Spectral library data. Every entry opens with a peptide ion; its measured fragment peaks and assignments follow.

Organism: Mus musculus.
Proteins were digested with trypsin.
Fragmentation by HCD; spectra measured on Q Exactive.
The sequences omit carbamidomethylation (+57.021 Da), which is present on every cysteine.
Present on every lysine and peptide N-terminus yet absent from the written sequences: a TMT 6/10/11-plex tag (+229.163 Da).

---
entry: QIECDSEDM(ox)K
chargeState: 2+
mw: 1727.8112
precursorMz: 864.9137
peak_mz: [110.0717, 136.0759, 158.1177, 176.1599, 186.0762, 188.1282, 188.1599, 200.1284, 230.1705, 237.1342, 244.1547, 247.1968, 303.1202, 329.1711, 330.2344, 358.1980, 358.2290, 375.2490, 376.2762, 377.1908, 443.3186, 459.3135, 471.3138, 523.3119, 564.3130, 574.3410, 600.3558, 677.3705, 678.3568, 691.9384, 764.7585, 790.4141, 832.9136, 875.4153, 1206.5160, 1229.9225, 1307.5894, 1507.6921, 1508.6962, 1509.6948]
height: [8, 6, 41, 6, 9, 21, 9, 7, 100, 8, 7, 7, 6, 6, 25, 24, 67, 16, 33, 7, 15, 73, 32, 15, 13, 14, 25, 6, 7, 13, 11, 28, 64, 27, 20, 6, 7, 7, 8, 9]
ann: [null, null, null, null, null, null, null, null, "intact tag", null, null, null, null, null, "a1", null, "b1", null, "y1", null, "a2", "y2-CH4SO", "b2", "y2", null, "y3-CH4SO", "b3", null, null, null, null, "y5-CH4SO", "prec-CH4SO++", "b5", "b8", null, null, null, null, null]
Certainty: 99%

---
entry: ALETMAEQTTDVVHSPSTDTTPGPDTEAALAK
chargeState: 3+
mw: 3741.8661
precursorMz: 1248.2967
peak_mz: [110.0717, 185.0923, 213.0870, 225.0983, 230.1704, 237.1348, 273.2120, 300.1199, 301.2076, 318.1298, 367.1614, 376.2758, 401.1670, 414.2913, 423.7329, 447.3132, 488.2553, 543.3344, 560.3974, 593.8027, 602.8074, 626.3679, 631.4340, 635.3197, 644.3256, 644.3815, 702.3414, 702.4711, 757.4146, 775.4229, 846.4598, 921.9565, 932.5617, 975.5018, 1103.5621, 1298.7152, 1420.6840, 1519.7531, 1520.7560, 1618.8290]
height: [100, 19, 10, 28, 77, 21, 18, 12, 57, 11, 16, 60, 16, 31, 16, 56, 12, 49, 32, 11, 28, 12, 26, 14, 11, 46, 12, 27, 12, 46, 52, 13, 30, 53, 20, 52, 25, 15, 16, 15]
ann: ["imm(H)", "internal-SP", "internal-PD", "internal-HS", "intact tag", "internal-VH", "a1", "internal-TTD-H2O", "b1", "internal-TTD", "internal-PGPD", "y1", "internal-PSTD", "b2", null, "y2", null, "b3", "y3", null, null, "b4-H2O", "y4", null, null, "b4", null, "y5", "b5-H2O", "b5", "b6", "b15++", "y7", "b7", "b8", "y11", "b11", "b12", "b12 isotope", "b13"]
Certainty: 99%